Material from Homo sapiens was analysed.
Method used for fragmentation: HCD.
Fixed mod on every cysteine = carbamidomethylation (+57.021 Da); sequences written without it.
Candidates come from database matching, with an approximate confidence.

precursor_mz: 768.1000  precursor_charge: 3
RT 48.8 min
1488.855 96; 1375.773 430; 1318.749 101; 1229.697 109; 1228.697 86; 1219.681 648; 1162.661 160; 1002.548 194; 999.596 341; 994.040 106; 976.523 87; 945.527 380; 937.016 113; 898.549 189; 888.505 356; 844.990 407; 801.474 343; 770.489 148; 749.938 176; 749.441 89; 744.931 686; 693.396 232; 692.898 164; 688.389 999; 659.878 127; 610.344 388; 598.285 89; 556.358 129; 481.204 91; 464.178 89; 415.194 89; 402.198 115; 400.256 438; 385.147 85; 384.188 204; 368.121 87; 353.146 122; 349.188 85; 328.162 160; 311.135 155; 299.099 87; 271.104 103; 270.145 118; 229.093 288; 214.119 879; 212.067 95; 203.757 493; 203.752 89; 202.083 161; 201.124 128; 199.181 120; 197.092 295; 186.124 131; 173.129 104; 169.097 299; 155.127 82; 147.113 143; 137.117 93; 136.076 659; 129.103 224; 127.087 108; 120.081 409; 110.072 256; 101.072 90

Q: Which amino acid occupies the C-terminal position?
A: Lysine, K.

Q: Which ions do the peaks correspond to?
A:
- 147.113: y1 +K
- 400.256: y4 +PGV
- 556.358: y5 +R
- 770.489: y7 +TL
- 898.549: y8 +Q
- 999.596: y9 +T
- 1162.661: y10 +Y
- 1219.681: y11 +G
- 610.344: y11^2
- 1318.749: y12 +V
- 659.878: y12^2
- 1375.773: y13 +G
- 688.389: y13^2
- 1488.855: y14 +I
- 744.931: y14^2
- 801.474: y15^2 +L
- 844.990: y16^2 +S
- 888.505: y17^2 +S
- 945.527: y18^2 +N
- 1002.548: y19^2 +N
- 129.103: y1-18
- 937.016: y18-17^2
- 994.040: y19-17^2
- 173.129: int SL-28
- 186.124: int VN-28
- 201.124: int SL
- 202.083: int NS
- 214.119: int VN
- 229.093: int NN
- 328.162: int VNN
- 402.198: int NSSL
- 415.194: int VNNS
- 101.072: Q immonium
- 136.076: Y immonium

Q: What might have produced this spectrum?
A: AKVNNSSLIGVGYTQTLRPGVK (high, 99%)